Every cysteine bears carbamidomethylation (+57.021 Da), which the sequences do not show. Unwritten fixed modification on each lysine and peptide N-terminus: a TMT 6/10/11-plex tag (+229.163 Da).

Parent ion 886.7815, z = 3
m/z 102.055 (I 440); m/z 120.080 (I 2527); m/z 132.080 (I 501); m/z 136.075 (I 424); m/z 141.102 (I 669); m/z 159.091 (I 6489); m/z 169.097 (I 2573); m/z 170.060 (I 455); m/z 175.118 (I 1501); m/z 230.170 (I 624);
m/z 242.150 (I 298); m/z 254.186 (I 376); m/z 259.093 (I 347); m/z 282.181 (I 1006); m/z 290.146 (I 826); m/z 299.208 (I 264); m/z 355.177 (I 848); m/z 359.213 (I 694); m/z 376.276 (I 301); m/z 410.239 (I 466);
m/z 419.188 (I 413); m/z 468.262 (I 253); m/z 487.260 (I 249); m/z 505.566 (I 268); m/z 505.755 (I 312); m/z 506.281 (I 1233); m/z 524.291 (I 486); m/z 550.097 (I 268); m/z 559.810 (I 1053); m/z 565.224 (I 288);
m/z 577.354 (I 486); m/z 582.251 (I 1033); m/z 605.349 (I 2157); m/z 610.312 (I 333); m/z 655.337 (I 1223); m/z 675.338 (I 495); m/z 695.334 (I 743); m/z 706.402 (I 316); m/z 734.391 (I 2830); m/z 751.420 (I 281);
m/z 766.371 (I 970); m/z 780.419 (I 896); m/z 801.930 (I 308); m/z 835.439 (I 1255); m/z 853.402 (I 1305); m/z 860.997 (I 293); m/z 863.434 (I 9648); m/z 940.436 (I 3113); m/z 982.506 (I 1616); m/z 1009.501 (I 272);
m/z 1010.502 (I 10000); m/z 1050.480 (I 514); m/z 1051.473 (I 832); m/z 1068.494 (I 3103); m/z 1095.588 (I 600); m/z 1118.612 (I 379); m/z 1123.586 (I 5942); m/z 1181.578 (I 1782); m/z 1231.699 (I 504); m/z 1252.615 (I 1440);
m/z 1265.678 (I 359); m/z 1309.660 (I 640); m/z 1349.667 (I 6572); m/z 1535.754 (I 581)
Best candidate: EFVEEFIWPAIQSSALYEDR
Match probability: 99%
Competing matches: none
Modifications: only the fixed ones
Monoisotopic mass: 2657.3216 Da
Precursor error: +0.4 ppm
Intensity explained: 89%
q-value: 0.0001
Protein match: argininosuccinate synthase (ASS1, A0ABI7Y4R5)
Taxon: Felis catus
Observed mass: 2657.323 Da
Residues the ladder does not order: none
Peak annotations:
mz,ion
102.06,imm(E)
120.08,imm(F)
136.08,imm(Y)
141.10,int PA-28
159.09,imm(W)
169.10,int PA
175.12,y1
230.17,cleaved tag
242.15,int IQ
259.09,int EE
282.18,int PAI
290.15,y2
355.18,int WPA
359.21,b1
410.24,int PAIQ
419.19,y3
468.26,int IWPA
506.28,b2
565.22,y4-17
577.35,a3
582.25,y4
605.35,b3
675.34,y12^2
695.33,y5
734.39,b4
766.37,y6
835.44,a5
853.40,y7
863.43,b5
940.44,y8
982.51,a6
1010.50,b6
1050.48,y9-18
1051.47,y9-17
1068.49,y9
1095.59,a7
1123.59,b7
1181.58,y10
1252.62,y11
1309.66,b8
1349.67,y12
1535.75,y13

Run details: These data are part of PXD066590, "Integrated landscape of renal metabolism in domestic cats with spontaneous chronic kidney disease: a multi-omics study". Sample origin: Felis catus. Recorded for this sample: material: kidney medulla. Cleaved with trypsin. The peptides were measured on Orbitrap Fusion Lumos.